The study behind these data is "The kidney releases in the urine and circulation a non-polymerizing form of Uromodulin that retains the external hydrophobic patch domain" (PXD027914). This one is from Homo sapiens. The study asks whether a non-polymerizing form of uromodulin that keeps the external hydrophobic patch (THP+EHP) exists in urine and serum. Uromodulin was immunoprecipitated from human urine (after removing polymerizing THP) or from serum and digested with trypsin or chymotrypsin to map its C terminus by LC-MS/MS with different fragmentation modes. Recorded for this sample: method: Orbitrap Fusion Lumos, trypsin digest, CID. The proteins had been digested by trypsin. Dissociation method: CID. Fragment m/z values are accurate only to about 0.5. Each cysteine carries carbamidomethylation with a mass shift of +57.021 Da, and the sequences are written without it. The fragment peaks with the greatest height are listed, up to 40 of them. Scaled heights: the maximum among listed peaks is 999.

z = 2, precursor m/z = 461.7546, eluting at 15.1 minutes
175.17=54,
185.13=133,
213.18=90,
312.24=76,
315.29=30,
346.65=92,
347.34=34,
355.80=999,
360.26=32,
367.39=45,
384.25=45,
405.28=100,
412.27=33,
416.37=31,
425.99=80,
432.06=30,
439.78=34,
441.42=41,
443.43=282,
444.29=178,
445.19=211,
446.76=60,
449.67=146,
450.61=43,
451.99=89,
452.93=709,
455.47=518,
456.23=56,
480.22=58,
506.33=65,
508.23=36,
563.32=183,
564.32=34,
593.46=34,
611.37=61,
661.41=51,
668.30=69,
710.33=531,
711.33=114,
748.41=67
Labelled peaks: 175.17 = y1 +R, 312.24 = y2 +H, 506.33 = y4 +GH, 563.32 = y5 +G, 710.33 = y6 +F, 355.80 = y6^2+, 405.28 = y7^2+ +V, 213.18 = b2 +LV, 360.26 = b3 +F, 611.37 = b6 +GGH, 748.41 = b7 +H, 593.46 = b6-H2O, 185.13 = a2, 452.93 = parent-H2O^2+, 564.32 = y5 isotope, 711.33 = y6 isotope
Proposed sequence: LVFGGHHR
Confidence: 0.99
Calculated mass: 921.4933 Da; Mass error: +1.4 ppm; Intensity explained: 59%; Backbone bonds with an ion: 6 of 7; From protein: Multimerin-2 (MMRN2, Q9H8L6); Position in protein: 887-894; Termini: one end was not made by the enzyme; Stretches of unproven order: G5-H6